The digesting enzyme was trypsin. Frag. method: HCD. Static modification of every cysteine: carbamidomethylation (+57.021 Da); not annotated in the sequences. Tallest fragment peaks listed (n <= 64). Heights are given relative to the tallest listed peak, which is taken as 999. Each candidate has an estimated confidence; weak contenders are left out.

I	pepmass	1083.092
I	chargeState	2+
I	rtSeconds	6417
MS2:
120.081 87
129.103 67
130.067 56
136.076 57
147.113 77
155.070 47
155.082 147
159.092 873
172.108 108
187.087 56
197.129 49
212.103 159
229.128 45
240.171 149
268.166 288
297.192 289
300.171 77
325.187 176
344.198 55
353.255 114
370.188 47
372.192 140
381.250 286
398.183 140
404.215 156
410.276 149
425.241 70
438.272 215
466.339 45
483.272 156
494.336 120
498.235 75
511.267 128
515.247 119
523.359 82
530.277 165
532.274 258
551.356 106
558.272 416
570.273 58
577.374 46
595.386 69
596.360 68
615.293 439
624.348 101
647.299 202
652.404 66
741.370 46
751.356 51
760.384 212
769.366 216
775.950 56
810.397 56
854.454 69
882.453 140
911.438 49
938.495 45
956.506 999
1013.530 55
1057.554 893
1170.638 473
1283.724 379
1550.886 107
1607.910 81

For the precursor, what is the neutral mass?
(m/z − 1.00728) × 2 = 2164.169 Da.

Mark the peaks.
120.081,immonium F
129.103,y1-18
147.113,y1
155.082,internal-GP
159.092,immonium W
197.129,internal-PV
212.103,internal-GPG
268.166,internal-PGL
300.171,internal-LW
325.187,internal-GPGL
344.198,a3
372.192,b3
381.250,internal-PGLL
398.183,internal-WGPG
404.215,y4
425.241,internal-PVLD
494.336,internal-PGLLI
515.247,y5-17
530.277,a4
532.274,y5
558.272,b4
595.386,internal-PGLLIT
615.293,b5
647.299,y6
741.370,a7
751.356,b7-18
760.384,y7
769.366,b7
775.950,y15(2+)
854.454,a8
882.453,b8
938.495,y9-18
956.506,y9
1057.554,y10
1170.638,y11
1283.724,y12
1550.886,y15
1607.910,y16

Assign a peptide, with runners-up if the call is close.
{"(pyro)-QFLWGPGLLITPVLDQGAEK": "very strong"}

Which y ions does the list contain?
y1, y4, y5, y6, y7, y9, y10, y11, y12, y15 and y16.